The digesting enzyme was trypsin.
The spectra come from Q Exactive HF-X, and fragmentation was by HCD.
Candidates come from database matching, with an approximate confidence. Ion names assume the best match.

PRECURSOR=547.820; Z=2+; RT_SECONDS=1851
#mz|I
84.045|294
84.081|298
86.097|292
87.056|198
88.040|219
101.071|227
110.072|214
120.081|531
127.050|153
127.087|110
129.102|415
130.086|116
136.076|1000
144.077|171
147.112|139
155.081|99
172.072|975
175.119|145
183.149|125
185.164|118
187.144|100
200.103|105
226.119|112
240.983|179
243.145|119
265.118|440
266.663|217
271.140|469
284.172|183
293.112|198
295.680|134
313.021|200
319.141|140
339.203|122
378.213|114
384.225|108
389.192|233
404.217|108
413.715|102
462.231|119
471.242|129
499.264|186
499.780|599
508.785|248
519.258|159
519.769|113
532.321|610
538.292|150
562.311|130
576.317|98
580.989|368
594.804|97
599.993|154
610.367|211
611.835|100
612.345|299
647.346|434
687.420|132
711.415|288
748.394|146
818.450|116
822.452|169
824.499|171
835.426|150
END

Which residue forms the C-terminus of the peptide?
K (lysine).

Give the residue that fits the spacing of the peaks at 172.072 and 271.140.
That is a gap of 99.068, so it matches valine (V) (residue mass 99.068).

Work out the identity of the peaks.
147.112 → y1
284.172 → y2
499.264 → y4
612.345 → y5
711.415 → y6
824.499 → y7
172.072 → b2
271.140 → b3
384.225 → b4
129.102 → y1-H2O
130.086 → y1-NH3
144.077 → a2
243.145 → a3
84.045 → imm(Q-NH3)
84.081 → imm(K-NH3)
86.097 → imm(L/I)
87.056 → imm(N)
101.071 → imm(Q)
110.072 → imm(H)

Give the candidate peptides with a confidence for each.
GNVLVLSQHK (0.99)
Probable co-eluting peptide: NGFTLHRNPIAQSTDGARTK, charge 4, m/z 546.79; its peaks: b3 319.141, y5 532.321, y6 647.346, y7 748.394, y8 835.426